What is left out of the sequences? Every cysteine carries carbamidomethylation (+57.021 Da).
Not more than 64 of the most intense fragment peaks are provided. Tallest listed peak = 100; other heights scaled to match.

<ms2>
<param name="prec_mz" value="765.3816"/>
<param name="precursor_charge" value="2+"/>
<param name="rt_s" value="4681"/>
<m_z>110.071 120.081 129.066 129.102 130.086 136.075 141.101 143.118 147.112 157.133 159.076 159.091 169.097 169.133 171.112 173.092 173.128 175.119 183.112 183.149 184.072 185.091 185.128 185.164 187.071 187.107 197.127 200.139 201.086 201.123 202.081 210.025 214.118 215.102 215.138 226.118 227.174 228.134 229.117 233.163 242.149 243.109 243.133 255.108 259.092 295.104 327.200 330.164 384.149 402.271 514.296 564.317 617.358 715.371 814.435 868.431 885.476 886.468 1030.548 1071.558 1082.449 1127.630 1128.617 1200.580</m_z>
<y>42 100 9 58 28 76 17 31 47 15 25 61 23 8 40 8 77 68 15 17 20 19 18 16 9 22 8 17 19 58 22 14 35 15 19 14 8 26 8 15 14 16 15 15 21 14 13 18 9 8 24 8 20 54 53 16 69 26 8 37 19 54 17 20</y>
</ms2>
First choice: SLEEWAVSNPLER
Assignment confidence: 0.99
Modifications: none
Chemical formula: C67H104N18O23
Calculated mass: 1528.7522 Da
Precursor mass error: -2.3 ppm
Matched intensity: 31%
Bonds covered: 8 of 12
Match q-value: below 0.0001
Peak assignments:
ion	m/z
W immonium	159.091
a2	173.128
y1	175.119
b2-H2O	183.112
b2	201.123
b3	330.164
y4	514.296
y6	715.371
y7	814.435
y8	885.476
y9	1071.558

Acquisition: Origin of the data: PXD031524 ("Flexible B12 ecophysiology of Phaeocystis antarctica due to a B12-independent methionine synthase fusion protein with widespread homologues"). Source species: Phaeocystis antarctica. Protein digestion was performed with trypsin. The peptides were measured on Q Exactive.